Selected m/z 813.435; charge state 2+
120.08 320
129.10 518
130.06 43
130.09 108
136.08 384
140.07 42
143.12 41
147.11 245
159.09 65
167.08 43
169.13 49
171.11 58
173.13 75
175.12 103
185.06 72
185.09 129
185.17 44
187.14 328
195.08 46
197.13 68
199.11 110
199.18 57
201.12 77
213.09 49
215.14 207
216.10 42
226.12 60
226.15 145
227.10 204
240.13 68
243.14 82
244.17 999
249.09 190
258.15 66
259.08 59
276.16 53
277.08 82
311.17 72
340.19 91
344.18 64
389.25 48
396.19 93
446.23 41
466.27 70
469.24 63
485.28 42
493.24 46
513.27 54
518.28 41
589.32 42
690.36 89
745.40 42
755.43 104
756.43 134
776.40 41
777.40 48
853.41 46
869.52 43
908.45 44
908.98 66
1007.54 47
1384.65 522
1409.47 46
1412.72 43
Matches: {"RSPDGAPVQVFVPEK": "90%"}
Theoretical neutral mass: 1624.8573 Da; Bond coverage: 4 of 14; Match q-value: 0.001; Organism: Homo sapiens; Precursor neutral mass: 1624.855 Da
Explained peaks: imm F at 120.08, y1-H2O+ at 129.10, y1-NH3+ at 130.09, y1+ at 147.11, y2-H2O+ at 258.15, y2+ at 276.16, b9-NH3++ at 446.23, b9+ at 908.45, b10+ at 1007.54

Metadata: Source species: Homo sapiens. The study asks which proteins interact with the previously uncharacterised protein CYYR1. HEK293 cells were transfected with GFP-CYYR1 or GFP alone, and lysates were purified on GFP-Trap resin and compared by label-free quantitative proteomics, with five biological replicates per condition. Experimental condition: strain: HEK293; material: cell lysate; extract: GFP-Trap affinity pull-down. Digestion: trypsin. Instrument: Q Exactive HF-X; fragmentation: HCD.